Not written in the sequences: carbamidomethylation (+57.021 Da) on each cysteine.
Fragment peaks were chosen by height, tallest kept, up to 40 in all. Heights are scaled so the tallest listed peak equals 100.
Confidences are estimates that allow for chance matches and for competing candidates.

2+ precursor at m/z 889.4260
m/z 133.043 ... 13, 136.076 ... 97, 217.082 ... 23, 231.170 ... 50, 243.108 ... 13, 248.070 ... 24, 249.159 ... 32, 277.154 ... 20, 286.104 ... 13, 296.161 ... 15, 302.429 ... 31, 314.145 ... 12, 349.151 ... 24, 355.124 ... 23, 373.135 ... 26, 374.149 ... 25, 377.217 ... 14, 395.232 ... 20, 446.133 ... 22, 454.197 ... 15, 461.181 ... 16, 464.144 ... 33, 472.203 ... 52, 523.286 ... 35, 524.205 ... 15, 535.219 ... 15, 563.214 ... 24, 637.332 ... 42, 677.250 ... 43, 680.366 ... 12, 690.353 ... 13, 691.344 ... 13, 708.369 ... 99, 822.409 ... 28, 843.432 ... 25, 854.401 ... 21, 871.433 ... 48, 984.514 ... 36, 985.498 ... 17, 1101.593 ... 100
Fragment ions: 231.170 y_2 +IV, 1101.593 y_10, 217.082 b_2 +DT, 464.144 b_4 +SC, 563.214 b_5 +V, 677.250 b_6 +N, 286.104 b_3-18, 446.133 b_4-18, 535.219 a_5, 296.161 internal-PPT, 314.145 internal-QNA, 349.151 internal-NAY, 374.149 internal-CVN, 395.232 internal-PPTV, 461.181 internal-SCVN, 523.286 internal-PPTVQ, 637.332 internal-PPTVQN, 133.043 imm(C(cam)), 136.076 imm(Y)
Possible identities: {"DTSCVNPPTVQNAYIV": 0.90}
Modifications: only the fixed ones
Mass error: +1.2 ppm
Precursor neutral mass: 1776.837 Da
Cleavage: one end was not made by the enzyme
Order taken from the database: D1-T2, S3-C4, P7-Y14, I15-V16

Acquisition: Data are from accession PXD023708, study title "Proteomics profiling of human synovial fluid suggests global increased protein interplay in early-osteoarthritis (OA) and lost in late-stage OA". In terms of species, the sample is from Homo sapiens. The sample: material: synovial fluid; clinical group: knee osteoarthritis. The proteins were cleaved with trypsin. The spectra come from Q Exactive HF-X, and fragmentation was by HCD.